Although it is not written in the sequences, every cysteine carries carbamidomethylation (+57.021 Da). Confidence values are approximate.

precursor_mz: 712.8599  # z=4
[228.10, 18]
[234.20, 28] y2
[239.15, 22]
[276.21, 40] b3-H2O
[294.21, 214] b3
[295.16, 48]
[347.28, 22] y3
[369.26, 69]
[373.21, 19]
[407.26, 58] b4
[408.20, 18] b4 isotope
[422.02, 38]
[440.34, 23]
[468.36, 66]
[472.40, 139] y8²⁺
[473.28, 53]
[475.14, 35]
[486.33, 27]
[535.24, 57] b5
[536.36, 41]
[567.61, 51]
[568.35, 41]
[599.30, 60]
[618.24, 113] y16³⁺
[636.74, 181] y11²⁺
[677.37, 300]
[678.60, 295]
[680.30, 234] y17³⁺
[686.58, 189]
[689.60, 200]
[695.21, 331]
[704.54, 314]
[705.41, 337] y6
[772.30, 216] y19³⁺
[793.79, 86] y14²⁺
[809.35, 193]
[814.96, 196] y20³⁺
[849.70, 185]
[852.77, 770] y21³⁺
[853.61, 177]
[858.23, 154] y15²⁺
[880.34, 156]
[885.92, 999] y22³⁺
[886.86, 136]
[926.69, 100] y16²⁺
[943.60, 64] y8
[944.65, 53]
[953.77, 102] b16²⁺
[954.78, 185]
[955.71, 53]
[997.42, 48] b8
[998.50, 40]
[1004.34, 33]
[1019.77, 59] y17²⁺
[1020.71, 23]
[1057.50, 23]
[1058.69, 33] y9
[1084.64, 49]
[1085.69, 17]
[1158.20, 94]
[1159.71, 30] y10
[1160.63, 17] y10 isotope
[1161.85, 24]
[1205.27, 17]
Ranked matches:
* GHVLQFEWHQNSLLTN(deam)THPNFLSK: about even, 60%
* GHVLQFEWHQN(deam)SLLTNTHPNFLSK: less likely, 25%
* GHVLQFEWHQ(deam)NSLLTNTHPNFLSK: less likely, 10%
The peaks do not settle the modification site.
Organism: Saccharomyces cerevisiae
Neutral mass: 2847.410 Da

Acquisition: The sample was prepared from Saccharomyces cerevisiae. Sample conditions: material: Snf2-GFP affinity purification; extract: GFP nanobody pull-down, in-gel trypsin digest. The digest was prepared with trypsin. Acquisition was done on Orbitrap Fusion. The fragment scans are low resolution (about ±0.5 m/z).